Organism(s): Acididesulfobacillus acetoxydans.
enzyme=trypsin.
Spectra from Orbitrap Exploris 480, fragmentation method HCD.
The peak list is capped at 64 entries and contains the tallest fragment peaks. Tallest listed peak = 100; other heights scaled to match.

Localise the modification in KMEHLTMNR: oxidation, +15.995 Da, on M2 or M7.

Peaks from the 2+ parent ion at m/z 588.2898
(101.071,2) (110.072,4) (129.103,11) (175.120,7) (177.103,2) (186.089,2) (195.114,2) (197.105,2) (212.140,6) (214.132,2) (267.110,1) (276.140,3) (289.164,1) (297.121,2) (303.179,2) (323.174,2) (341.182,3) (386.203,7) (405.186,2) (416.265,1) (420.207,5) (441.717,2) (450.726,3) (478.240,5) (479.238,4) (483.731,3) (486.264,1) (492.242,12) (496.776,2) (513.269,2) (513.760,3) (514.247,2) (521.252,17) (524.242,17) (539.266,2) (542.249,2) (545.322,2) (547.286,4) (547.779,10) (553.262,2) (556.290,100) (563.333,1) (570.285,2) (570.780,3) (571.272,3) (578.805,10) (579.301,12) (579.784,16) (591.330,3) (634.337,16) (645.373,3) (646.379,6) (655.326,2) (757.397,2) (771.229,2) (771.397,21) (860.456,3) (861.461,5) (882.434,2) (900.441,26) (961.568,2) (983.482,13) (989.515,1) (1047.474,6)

The assignment to M2 agrees with y4 at 521.252, y6 at 771.397 and y7 at 900.441, while the assignment to M7 does not. The site turns out to be M2: KM[Oxidation]EHLTMNR.

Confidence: 99%
Peak labels: 175.12 (y1), 289.16 (y2), 420.21 (y3), 521.25 (y4), 634.34 (y5), 771.40 (y6), 386.20 (y6²⁺), 900.44 (y7), 450.73 (y7²⁺), 1047.47 (y8), 524.24 (y8²⁺), 276.14 (b2), 405.19 (b3), 542.25 (b4), 655.33 (b5), 882.43 (y7-H2O), 441.72 (y7-H2O²⁺), 983.48 (y8-CH4SO), 492.24 (y8-CH4SO²⁺), 212.14 (b2-CH4SO), 341.18 (b3-CH4SO), 478.24 (b4-CH4SO), 591.33 (b5-CH4SO), 514.25 (a4), 556.29 (p-CH4SO²⁺), 579.78 (p-NH3²⁺), 110.07 (imm H)